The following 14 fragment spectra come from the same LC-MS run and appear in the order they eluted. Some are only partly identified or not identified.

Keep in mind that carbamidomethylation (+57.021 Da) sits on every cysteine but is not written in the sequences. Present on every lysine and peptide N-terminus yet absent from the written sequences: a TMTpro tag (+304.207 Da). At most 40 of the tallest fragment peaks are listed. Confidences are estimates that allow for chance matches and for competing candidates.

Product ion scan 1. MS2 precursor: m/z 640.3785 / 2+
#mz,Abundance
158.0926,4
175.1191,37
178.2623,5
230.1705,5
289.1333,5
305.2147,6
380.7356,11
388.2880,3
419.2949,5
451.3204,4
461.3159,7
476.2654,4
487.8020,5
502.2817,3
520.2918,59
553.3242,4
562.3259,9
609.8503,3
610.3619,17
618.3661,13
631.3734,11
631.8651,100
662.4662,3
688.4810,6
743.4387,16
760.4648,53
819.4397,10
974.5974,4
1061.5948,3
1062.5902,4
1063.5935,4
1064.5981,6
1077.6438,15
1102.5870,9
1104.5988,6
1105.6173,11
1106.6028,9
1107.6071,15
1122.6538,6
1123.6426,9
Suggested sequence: RALDLTMR (fairly high)
Theoretical neutral mass: 1278.7403 Da | Organism: Mus musculus | Observed mass: 1278.742 Da
Fragment ions:
158.0926 y1-NH3
175.1191 y1
289.1333 y2-NH3
305.2147 intact tag
380.7356 b4++
461.3159 b1
487.8020 b6++
502.2817 y4-H2O
520.2918 y4
553.3242 b7++
631.3734 prec-H2O++
631.8651 prec-NH3++
743.4387 b4-NH3
760.4648 b4
819.4397 y7
974.5974 b6

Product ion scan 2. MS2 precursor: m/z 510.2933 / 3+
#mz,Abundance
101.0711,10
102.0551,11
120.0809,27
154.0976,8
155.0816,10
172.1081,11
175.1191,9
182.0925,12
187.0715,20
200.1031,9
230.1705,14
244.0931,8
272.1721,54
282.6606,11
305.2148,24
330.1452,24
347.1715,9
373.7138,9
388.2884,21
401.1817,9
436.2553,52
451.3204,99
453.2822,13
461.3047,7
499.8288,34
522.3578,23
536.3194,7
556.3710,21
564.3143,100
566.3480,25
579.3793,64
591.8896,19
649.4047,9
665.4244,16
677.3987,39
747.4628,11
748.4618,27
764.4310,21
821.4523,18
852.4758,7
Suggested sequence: MQLSGEGAK (high)
Theoretical neutral mass: 1527.8576 Da | Organism: Mus musculus | Observed mass: 1527.858 Da
Fragment ions:
101.0711 immonium Q
102.0551 immonium E
187.0715 internal GE
244.0931 internal GEG
305.2148 intact tag
436.2553 b1
451.3204 y1
522.3578 y2
536.3194 a2
564.3143 b2
579.3793 y3
649.4047 a3
677.3987 b3
764.4310 b4
821.4523 b5
852.4758 y6

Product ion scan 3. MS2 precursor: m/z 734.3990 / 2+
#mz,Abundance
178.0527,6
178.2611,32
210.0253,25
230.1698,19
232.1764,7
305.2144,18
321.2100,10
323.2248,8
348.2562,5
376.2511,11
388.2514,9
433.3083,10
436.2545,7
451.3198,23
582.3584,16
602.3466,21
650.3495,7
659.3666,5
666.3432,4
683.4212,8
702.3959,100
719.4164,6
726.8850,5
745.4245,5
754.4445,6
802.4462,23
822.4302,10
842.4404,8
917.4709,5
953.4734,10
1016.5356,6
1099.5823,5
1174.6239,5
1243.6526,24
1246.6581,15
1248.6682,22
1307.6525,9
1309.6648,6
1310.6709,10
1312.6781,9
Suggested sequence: M[+15.9949]VDGYMK (high)
Theoretical neutral mass: 1466.7759 Da | Organism: Mus musculus | Observed mass: 1466.783 Da
Fragment ions:
305.2144 intact tag
433.3083 y1-H2O
451.3198 y1
582.3584 y2
602.3466 b3-CH4SO
659.3666 b4-CH4SO
666.3432 b3
702.3959 prec-CH4SO++
745.4245 y3
802.4462 y4
822.4302 b5-CH4SO
917.4709 y5
953.4734 b6-CH4SO
1016.5356 y6

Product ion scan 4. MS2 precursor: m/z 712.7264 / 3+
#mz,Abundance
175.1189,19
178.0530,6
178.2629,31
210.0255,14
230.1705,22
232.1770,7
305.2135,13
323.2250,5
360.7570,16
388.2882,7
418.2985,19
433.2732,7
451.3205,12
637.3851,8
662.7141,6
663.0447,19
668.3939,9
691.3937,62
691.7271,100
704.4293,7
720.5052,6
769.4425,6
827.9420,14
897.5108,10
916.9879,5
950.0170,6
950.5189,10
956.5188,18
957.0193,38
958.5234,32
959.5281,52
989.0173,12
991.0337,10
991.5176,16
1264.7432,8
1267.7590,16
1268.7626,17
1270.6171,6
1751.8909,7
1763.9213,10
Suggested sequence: LSYTQQM[+15.9949]EDLKR (fairly high)
Theoretical neutral mass: 2135.1542 Da | Organism: Mus musculus | Observed mass: 2135.157 Da
Fragment ions:
175.1189 y1
305.2135 intact tag
360.7570 y3++
418.2985 b1
668.3939 b3
691.3937 prec-CH4SO+++
691.7271 prec-CH4SO+++ isotope
720.5052 y3
769.4425 b4

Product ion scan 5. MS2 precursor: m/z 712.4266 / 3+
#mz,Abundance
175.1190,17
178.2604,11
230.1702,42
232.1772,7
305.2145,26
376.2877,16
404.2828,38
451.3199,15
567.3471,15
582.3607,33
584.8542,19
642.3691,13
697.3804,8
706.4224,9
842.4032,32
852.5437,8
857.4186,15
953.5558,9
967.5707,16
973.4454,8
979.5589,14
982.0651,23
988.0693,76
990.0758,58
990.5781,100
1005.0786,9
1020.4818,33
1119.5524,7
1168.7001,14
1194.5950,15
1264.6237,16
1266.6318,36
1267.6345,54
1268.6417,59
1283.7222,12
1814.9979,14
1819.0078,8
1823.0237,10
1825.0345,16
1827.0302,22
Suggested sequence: KDDEKLTAFR (fairly high)
Theoretical neutral mass: 2134.2568 Da | Organism: Mus musculus | Observed mass: 2134.258 Da
Fragment ions:
175.1190 y1
305.2145 intact tag
584.8542 y7++
642.3691 y8++
706.4224 prec-H2O+++
852.5437 b2
967.5707 b3
1168.7001 y7
1283.7222 y8

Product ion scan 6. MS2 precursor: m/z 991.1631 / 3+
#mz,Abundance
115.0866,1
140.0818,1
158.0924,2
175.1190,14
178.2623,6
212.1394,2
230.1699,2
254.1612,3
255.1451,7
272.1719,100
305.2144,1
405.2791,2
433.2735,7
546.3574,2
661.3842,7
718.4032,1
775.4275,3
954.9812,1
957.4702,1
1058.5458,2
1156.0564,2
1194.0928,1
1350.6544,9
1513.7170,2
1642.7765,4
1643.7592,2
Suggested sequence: QLDGGPADESGPRPVQYVESTPDPR (fairly high)
Theoretical neutral mass: 2970.4644 Da | Organism: Mus musculus | Observed mass: 2970.467 Da
Fragment ions:
158.0924 y1-NH3
175.1190 y1
254.1612 y2-H2O
255.1451 y2-NH3
272.1719 y2
305.2144 intact tag
405.2791 a1
433.2735 b1
546.3574 b2
661.3842 b3
718.4032 b4
775.4275 b5
957.4702 y17++
1058.5458 b8
1156.0564 y22++
1194.0928 b20++
1350.6544 b23++

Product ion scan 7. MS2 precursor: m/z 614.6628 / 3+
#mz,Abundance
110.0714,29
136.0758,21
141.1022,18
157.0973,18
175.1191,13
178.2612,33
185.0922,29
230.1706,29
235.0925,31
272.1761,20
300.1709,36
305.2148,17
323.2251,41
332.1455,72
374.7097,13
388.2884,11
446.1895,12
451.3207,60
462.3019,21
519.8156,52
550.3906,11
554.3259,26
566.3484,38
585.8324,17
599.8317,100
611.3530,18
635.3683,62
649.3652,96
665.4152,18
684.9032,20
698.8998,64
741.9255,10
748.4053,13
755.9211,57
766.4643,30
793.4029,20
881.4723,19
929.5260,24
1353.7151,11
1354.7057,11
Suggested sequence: WKDCVVNPSE (high)
Theoretical neutral mass: 1840.9639 Da | Organism: Mus musculus | Observed mass: 1840.967 Da
Fragment ions:
157.0973 internal PS-CO
185.0922 internal PS
235.0925 y2
305.2148 intact tag
332.1455 y3
446.1895 y4
462.3019 b2++
519.8156 b3++
599.8317 b4++
649.3652 b5++
698.8998 b6++
755.9211 b7++

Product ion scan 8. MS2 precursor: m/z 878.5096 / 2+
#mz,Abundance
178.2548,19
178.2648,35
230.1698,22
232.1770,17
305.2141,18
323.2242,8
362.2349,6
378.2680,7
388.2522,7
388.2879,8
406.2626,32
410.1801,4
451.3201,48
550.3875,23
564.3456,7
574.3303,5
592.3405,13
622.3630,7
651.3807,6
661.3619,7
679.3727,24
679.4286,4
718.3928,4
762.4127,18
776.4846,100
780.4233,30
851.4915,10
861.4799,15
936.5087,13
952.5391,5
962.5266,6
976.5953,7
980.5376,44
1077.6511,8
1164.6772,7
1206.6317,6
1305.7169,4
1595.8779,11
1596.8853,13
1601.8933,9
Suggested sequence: TWSTVTPEVK (high)
Theoretical neutral mass: 1755.0064 Da | Organism: Mus musculus | Observed mass: 1755.005 Da
Fragment ions:
305.2141 intact tag
378.2680 a1
406.2626 b1
451.3201 y1
550.3875 y2
564.3456 a2
574.3303 b2-H2O
592.3405 b2
651.3807 a3
661.3619 b3-H2O
679.3727 b3
679.4286 y3
762.4127 b4-H2O
776.4846 y4
780.4233 b4
861.4799 b5-H2O
952.5391 a6
962.5266 b6-H2O
976.5953 y6
980.5376 b6
1077.6511 y7
1164.6772 y8
1206.6317 b8

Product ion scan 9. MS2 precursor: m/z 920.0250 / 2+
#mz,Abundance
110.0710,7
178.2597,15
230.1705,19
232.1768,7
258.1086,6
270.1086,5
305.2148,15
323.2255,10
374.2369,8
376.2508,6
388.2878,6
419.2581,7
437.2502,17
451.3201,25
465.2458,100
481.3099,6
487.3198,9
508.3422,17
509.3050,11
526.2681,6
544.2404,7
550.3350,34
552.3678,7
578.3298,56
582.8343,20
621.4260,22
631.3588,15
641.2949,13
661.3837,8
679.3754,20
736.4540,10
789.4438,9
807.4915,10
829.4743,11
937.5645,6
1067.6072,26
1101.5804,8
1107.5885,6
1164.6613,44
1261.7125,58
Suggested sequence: CIPPPYADLGK (high)
Theoretical neutral mass: 1838.0257 Da | Organism: Mus musculus | Observed mass: 1838.035 Da
Fragment ions:
305.2148 intact tag
437.2502 a1
451.3201 y1
465.2458 b1
508.3422 y2
526.2681 internal PPPYA
544.2404 internal PPYAD
550.3350 a2
578.3298 b2
582.8343 y8++
621.4260 y3
631.3588 y9++
641.2949 internal PPPYAD
736.4540 y4
807.4915 y5
1067.6072 y7
1164.6613 y8
1261.7125 y9

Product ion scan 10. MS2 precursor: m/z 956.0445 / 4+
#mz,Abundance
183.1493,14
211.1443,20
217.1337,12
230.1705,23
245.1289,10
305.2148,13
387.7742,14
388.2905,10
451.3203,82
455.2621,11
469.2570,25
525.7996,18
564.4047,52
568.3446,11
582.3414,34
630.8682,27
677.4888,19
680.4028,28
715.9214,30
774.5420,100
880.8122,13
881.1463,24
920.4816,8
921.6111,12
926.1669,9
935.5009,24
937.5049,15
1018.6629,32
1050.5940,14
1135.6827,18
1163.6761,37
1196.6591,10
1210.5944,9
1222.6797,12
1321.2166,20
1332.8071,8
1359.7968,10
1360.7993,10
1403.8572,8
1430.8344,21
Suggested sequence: FAREEIIPVAPEYDKSGEYPFPLIK (high)
Theoretical neutral mass: 3820.1273 Da | Organism: Mus musculus | Observed mass: 3820.149 Da
Fragment ions:
183.1493 internal IP-CO
211.1443 internal IP
217.1337 internal PF-CO
245.1289 internal PF
305.2148 intact tag
387.7742 y4++
451.3203 y1
455.2621 internal PFPL
469.2570 b5++
525.7996 b6++
564.4047 y2
582.3414 b7++
630.8682 b8++
677.4888 y3
680.4028 b9++
715.9214 b10++
774.5420 y4
880.8122 b18+++
881.1463 b18+++ isotope
920.4816 b5-NH3
921.6111 y5
937.5049 b5
1018.6629 y6
1050.5940 b6
1135.6827 a7
1163.6761 b7
1222.6797 y16-H2O++
1321.2166 y18-NH3++
1359.7968 b9
1360.7993 b9 isotope
1430.8344 b10

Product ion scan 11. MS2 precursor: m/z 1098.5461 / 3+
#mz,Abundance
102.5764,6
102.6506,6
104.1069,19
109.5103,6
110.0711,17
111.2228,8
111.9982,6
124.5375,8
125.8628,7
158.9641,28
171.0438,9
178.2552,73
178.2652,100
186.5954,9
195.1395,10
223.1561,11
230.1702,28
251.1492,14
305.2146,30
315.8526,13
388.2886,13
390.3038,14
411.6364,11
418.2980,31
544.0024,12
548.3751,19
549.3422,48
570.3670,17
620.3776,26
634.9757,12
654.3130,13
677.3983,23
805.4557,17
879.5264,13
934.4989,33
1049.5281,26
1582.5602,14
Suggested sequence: LMAGQEDSNGCINYEAFVKHIMAS (fairly high)
Theoretical neutral mass: 3292.6176 Da | Organism: Mus musculus | Observed mass: 3292.616 Da
Fragment ions:
110.0711 immonium H
305.2146 intact tag
390.3038 a1
418.2980 b1
549.3422 b2
620.3776 b3
677.3983 b4
805.4557 b5
934.4989 b6
1049.5281 b7

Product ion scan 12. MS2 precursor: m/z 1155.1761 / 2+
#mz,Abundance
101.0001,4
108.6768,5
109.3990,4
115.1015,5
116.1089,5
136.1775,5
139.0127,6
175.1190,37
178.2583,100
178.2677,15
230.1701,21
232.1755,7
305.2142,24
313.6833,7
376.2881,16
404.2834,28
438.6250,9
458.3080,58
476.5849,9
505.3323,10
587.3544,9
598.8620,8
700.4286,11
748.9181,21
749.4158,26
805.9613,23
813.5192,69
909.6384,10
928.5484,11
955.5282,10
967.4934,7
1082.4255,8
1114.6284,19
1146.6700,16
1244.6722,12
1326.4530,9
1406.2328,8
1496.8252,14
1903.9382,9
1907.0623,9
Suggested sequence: VTKEEWDIIEGLIR (high)
Theoretical neutral mass: 2308.3288 Da | Organism: Mus musculus | Observed mass: 2308.338 Da
Fragment ions:
175.1190 y1
305.2142 intact tag
376.2881 a1
404.2834 b1
458.3080 y4
505.3323 b2
587.3544 y5
700.4286 y6
748.9181 b7++
749.4158 b7++ isotope
813.5192 y7
909.6384 a3
928.5484 y8
1114.6284 y9
1146.6700 prec-NH3++
1496.8252 b7

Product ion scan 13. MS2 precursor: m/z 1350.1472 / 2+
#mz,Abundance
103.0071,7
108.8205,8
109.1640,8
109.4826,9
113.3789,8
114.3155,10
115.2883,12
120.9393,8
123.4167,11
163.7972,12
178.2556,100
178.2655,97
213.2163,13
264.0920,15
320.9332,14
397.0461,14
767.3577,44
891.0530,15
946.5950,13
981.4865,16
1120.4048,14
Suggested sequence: MESDLTQLQTEVEEAVQECR (low)
Observed mass: 2698.280 Da
Fragment ions:
767.3577 b4
981.4865 b6

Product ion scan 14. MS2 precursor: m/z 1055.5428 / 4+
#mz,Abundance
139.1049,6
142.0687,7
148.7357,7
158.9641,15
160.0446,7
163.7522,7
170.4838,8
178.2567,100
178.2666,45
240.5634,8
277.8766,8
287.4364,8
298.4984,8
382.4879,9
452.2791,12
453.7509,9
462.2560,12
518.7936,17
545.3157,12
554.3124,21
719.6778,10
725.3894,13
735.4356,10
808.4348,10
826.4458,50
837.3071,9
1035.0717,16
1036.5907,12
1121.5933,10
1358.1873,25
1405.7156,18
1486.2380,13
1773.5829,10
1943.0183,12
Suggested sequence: FLCTPLAAACPSGAEQGDAAGERAELLLLQSTAEQLR (low)
Observed mass: 4218.142 Da
Fragment ions:
452.2791 b1
725.3894 b3
808.4348 b4-H2O
826.4458 b4
1035.0717 y19++
1036.5907 b6
1405.7156 y27++

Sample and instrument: This sample is of Mus musculus origin. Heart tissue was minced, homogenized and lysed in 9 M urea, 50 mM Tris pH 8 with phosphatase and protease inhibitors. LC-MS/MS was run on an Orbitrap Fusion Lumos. Sample conditions: material: heart. The digesting enzyme was trypsin. Tandem mass spectra were obtained on Orbitrap Fusion Lumos by means of HCD fragmentation.